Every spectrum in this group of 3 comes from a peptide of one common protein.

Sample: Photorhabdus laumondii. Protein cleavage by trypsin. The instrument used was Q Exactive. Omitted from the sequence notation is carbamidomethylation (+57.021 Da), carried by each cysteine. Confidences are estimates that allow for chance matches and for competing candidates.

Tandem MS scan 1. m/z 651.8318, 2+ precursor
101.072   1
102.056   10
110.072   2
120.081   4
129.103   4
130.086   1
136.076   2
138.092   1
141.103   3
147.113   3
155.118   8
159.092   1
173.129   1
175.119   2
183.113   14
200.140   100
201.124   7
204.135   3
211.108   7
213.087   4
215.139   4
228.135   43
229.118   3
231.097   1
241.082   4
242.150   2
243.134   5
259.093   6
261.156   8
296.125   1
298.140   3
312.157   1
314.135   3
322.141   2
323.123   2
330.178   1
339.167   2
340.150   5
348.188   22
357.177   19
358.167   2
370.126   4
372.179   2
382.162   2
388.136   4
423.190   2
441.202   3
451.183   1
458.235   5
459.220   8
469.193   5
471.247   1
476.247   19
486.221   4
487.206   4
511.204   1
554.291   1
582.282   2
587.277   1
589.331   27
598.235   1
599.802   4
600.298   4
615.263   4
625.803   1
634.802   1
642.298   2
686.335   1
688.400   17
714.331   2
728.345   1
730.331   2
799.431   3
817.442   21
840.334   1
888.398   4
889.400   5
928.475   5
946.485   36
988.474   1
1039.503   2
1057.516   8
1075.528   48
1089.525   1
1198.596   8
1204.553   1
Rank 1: NLEEEVIQSGGK, 0.99
Peak annotations:
147.113	y1
204.135	y2
261.156	y3
348.188	y4
476.247	y5
589.331	y6
688.400	y7
817.442	y8
946.485	y9
1075.528	y10
228.135	b2
357.177	b3
486.221	b4
615.263	b5
714.331	b6
129.103	y1-18
130.086	y1-17
330.178	y4-18
458.235	y5-18
459.220	y5-17
799.431	y8-18
928.475	y9-18
1057.516	y10-18
211.108	b2-17
339.167	b3-18
340.150	b3-17
469.193	b4-17
598.235	b5-17
200.140	a2
686.335	a6
201.124	int EV-28
215.139	int LE-28
229.118	int EV
231.097	int EE-28
241.082	int EE-18
242.150	int IQ
243.134	int LE
259.093	int EE
358.167	int EEV
370.126	int EEE-18
372.179	int LEE
388.136	int EEE
471.247	int EEVI
487.206	int EEEV
101.072	immonium Q
102.056	immonium E

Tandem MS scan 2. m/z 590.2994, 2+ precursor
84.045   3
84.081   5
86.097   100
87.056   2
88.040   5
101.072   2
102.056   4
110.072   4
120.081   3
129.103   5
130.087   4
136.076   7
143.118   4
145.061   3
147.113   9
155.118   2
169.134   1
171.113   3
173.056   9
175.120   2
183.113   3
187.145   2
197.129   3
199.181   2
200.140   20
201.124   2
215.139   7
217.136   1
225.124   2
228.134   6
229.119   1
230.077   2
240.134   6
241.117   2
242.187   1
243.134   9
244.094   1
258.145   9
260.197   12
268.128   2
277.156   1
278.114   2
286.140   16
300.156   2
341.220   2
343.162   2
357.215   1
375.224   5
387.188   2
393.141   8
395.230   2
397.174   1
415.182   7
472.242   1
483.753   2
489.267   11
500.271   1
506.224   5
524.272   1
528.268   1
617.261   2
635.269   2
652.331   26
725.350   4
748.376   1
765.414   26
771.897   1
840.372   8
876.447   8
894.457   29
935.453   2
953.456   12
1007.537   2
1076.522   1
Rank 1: DGLELYNDLK, 0.99
Peak annotations:
147.113	y1
260.197	y2
375.224	y3
489.267	y4
652.331	y5
765.414	y6
894.457	y7
1007.537	y8
173.056	b2
286.140	b3
415.182	b4
528.268	b5
129.103	y1-18
130.087	y1-17
242.187	y2-18
357.215	y3-18
472.242	y4-17
876.447	y7-18
524.272	y9-17^2+
268.128	b3-18
397.174	b4-18
88.040	a1
145.061	a2
258.145	a3
387.188	a4
500.271	a5
143.118	int GL-28
171.113	int GL
201.124	int DL-28
215.139	int LE-28
225.124	int LE-18
229.119	int DL
230.077	int ND
243.134	int LE
277.156	int LY
278.114	int YN
300.156	int GLE
343.162	int NDL
393.141	int YND
506.224	int LYND
84.045	immonium E-18
84.081	immonium K-17
86.097	immonium L/I
87.056	immonium N
102.056	immonium E
136.076	immonium Y

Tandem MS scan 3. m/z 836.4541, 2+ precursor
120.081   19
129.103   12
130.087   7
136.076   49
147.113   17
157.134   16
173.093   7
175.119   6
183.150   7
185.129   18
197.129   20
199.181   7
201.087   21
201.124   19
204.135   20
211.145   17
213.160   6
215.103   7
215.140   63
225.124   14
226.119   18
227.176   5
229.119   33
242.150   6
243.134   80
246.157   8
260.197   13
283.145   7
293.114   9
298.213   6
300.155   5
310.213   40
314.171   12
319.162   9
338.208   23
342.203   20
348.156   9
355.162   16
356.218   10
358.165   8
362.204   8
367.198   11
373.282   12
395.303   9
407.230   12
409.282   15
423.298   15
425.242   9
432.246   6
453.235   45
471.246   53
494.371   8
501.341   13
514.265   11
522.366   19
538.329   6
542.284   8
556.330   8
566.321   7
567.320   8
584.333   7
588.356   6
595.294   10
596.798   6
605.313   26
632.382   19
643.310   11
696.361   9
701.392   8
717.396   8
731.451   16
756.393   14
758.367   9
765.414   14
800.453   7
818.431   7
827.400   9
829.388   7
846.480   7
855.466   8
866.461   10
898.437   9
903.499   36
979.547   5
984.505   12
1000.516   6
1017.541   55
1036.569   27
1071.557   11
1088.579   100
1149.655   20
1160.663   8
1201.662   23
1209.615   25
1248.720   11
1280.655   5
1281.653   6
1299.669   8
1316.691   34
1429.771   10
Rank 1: ELLDIANGDVMQLLK, 0.99
Peak annotations:
147.113	y1
260.197	y2
373.282	y3
501.341	y4
632.382	y5
731.451	y6
846.480	y7
903.499	y8
1017.541	y9
1088.579	y10
1201.662	y11
1316.691	y12
1429.771	y13
243.134	b2
356.218	b3
471.246	b4
584.333	b5
129.103	y1-18
130.087	y1-17
1000.516	y9-17
1071.557	y10-17
225.124	b2-18
338.208	b3-18
453.235	b4-18
566.321	b5-18
215.140	a2
556.330	a5
157.134	int IA-28
185.129	int IA
199.181	int LL-28
201.124	int LD-28
215.103	int DV
227.176	int LL
229.119	int LD
242.150	int QL
300.155	int DIA
342.203	int LLD
Probably mixed in: LPVIVIGITPLAYSSK, 2+, precursor 836.01. Ions: b2 211.145, b3 310.213, b4 423.298, b5 522.366, y7 765.414, y8 866.461, y9 979.547, y10 1036.569, y11 1149.655, y12 1248.720

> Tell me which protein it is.
LysR family transcriptional regulator (GPY51_02360, A0A6L9JG34).

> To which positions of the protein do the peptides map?
DGLELYNDLK (61-70), ELLDIANGDVMQLLK (169-183), NLEEEVIQSGGK (201-212).

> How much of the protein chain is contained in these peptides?
The sequence coverage is 37 of 287 residues, equal to 13%.